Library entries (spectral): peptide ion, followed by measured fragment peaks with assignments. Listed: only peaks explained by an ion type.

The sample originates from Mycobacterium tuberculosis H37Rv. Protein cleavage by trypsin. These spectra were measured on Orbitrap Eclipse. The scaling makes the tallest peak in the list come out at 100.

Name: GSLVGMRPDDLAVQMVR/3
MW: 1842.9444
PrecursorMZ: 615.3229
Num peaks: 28
175.1192 11 y1
228.1341 2 VQ internal
240.1346 26 b3-H2O
257.1615 3 y2-NH3
258.1439 5 b3
274.1873 4 y2
345.1711 4 GMR internal
405.2286 4 y3
516.2592 2 y4-NH3
533.2878 12 y4
572.2975 2 y10²⁺
632.3563 11 y5
641.8340 4 y11-NH3²⁺
650.3400 2 y11²⁺
703.3941 12 y6
715.8681 7 y12²⁺
735.8695 4 y13-NH3²⁺
744.3798 100 y13²⁺
784.9075 2 y14-H2O²⁺
785.3940 5 y14-NH3²⁺
793.9131 53 y14²⁺
816.4772 14 y7
850.4534 10 y15²⁺
931.5076 10 y8
1028.4907 6 b10
1141.5763 2 b11
1143.5858 14 y10
1212.6096 4 b12
P(correct): 99%

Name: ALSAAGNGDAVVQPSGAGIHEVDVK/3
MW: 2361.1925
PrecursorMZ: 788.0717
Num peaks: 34
129.1019 7 y1-H2O
131.0811 8 SA-CO internal
147.1125 10 y1
157.1332 43 a2
159.0760 11 SA internal
185.0921 6 PS internal
185.1284 25 b2
187.0721 5 DA internal
228.1343 11 VQ internal
230.1136 11 SAA internal
246.1814 27 y2
254.1499 32 b3-H2O
272.1603 12 b3
325.1874 20 b4-H2O
343.1603 5 GDAV internal
343.2000 5 b4
361.2102 5 y3
414.2360 5 b5
460.2751 5 y4
481.2048 8 HEVD internal
589.3215 7 y5
604.8188 18 y12²⁺
659.8452 8 y13-H2O²⁺
660.3375 15 y13-NH3²⁺
726.3802 20 y6
811.3666 5 b10-NH3
896.4857 11 y8
910.4308 5 b11-NH3
1024.5441 11 y10
1111.5731 14 y11
1208.6282 100 y12
1318.6824 5 y13-H2O
1319.6614 22 y13-NH3
1435.7534 8 y14
P(correct): 99%